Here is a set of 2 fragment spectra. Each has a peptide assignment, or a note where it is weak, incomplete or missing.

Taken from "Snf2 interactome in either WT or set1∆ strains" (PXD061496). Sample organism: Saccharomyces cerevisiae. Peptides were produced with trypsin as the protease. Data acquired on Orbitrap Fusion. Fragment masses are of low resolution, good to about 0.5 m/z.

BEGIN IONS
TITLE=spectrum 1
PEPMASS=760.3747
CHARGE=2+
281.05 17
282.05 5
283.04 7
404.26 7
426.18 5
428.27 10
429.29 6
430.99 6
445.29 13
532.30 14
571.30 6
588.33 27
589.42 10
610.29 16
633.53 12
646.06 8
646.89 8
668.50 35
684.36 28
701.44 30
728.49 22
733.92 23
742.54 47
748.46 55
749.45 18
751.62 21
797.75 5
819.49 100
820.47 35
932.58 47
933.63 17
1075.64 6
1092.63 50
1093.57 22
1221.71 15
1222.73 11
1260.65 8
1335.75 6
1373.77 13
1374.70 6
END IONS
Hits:
1. ALNEC[+57.0215]IAS[+27.9949]TSNALK, likely, 80%
2. ALNEC[+57.0215]IAST[+27.9949]SNALK, unlikely, 10%
Matched peaks (top candidate): y8 (819.49), y7 (748.46), y10 (1092.63), y9 (932.58), y8 13C (820.47), y12++ (668.50), b6 (701.44), b6-NH3 (684.36), b5 (588.33), y10 13C (1093.57), parent-H2O++ (751.62), y7 13C (749.45), y9 13C (933.63), y11 (1221.71), y5 (532.30), b13 (1373.77), y4 (445.29), y6 (633.53), y11 13C (1222.73), b5 13C (589.42), b4 (428.27), b12 (1260.65), b5-NH3 (571.30), b13 13C (1374.70), y12 (1335.75)

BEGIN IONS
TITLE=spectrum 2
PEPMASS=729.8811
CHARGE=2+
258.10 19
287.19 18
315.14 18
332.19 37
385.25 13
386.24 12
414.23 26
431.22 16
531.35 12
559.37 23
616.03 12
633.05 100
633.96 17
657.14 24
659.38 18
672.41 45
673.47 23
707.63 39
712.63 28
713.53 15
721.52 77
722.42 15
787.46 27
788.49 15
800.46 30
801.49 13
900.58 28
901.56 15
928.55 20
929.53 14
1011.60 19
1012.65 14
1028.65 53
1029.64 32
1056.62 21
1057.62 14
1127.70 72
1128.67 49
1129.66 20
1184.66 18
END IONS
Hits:
1. H[+57.0215]HVQIQQQQQK, possible, 40%
2. [+57.0215]-HHVQIQQQQQK, unlikely, 35%
3. HH[+57.0215]VQIQQQQQK, unlikely, 10%
Matched peaks (top candidate): y10++ (633.05), y9 (1127.70), y8 (1028.65), y9 13C (1128.67), b5 (672.41), b2 (332.19), y8 13C (1029.64), b6 (800.46), y7 (900.58), y6 (787.46), b3-NH3 (414.23), b10++ (657.14), b5 13C (673.47), b4 (559.37), b8 (1056.62), b7 (928.55), y8-NH3 (1011.60), b9 (1184.66), y5 (659.38), b2-NH3 (315.14), b3 (431.22), y6 13C (788.49), y7 13C (901.56), y8-NH3 13C (1012.65), b7 13C (929.53), b8 13C (1057.62), b6 13C (801.49), y3-H2O (385.25), y4 (531.35)